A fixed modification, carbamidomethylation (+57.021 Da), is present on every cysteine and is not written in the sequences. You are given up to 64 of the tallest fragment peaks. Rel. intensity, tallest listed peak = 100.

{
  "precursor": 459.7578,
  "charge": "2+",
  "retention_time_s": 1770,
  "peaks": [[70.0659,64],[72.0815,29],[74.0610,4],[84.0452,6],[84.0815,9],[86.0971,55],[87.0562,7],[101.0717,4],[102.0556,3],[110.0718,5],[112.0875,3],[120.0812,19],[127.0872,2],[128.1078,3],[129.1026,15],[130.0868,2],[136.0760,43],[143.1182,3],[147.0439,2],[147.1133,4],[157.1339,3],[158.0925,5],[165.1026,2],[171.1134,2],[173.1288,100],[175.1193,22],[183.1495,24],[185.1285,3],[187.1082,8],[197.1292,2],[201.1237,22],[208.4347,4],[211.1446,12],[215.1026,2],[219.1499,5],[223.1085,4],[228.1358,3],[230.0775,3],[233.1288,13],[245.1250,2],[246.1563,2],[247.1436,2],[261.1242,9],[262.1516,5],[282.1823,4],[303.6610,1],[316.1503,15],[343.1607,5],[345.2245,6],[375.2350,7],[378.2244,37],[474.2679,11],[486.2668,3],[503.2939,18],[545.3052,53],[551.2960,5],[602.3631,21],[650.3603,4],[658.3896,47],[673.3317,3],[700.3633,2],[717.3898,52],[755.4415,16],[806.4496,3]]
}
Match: YPLAEVAR
Conf.: 99%
Also possible: none
Modified residues: none
Formula: C42H67N11O12
Bonds covered: 7 of 7
Observed mass: 917.501 Da
Assignments: 175.1193 y1, 246.1563 y2, 345.2245 y3, 474.2679 y4, 545.3052 y5, 658.3896 y6, 755.4415 y7, 378.2244 y7^2, 261.1242 b2, 158.0925 y1-17, 233.1288 a2, 143.1182 int VA-28, 157.1339 int LA-28, 171.1134 int VA, 183.1495 int PL-28, 185.1285 int LA, 211.1446 int PL, 282.1823 int PLA, 70.0659 imm(P), 72.0815 imm(V), 84.0452 imm(E-18), 86.0971 imm(L/I), 102.0556 imm(E), 112.0875 imm(R-17), 136.0760 imm(Y)
Probably mixed in: SLDVQISR (2+), giving 201.1237 b2, 262.1516 y2, 316.1503 b3, 375.2350 y3, 503.2939 y4, 602.3631 y5, 717.3898 y6

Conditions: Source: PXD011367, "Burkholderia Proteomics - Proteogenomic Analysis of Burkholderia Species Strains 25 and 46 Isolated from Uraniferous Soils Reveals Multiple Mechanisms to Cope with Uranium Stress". The sample under study is from Burkholderia sp. H5.7(2011). Experimental condition: strain: SRS-46; genome: SAMN08567954; material: cells; treatment: untreated (no uranium); dose: 0 µM uranium; time: 1 day; medium: 4 M medium with 0.04% yeast extract. Proteolytic enzyme: trypsin. Mass spectrometer used: Q Exactive.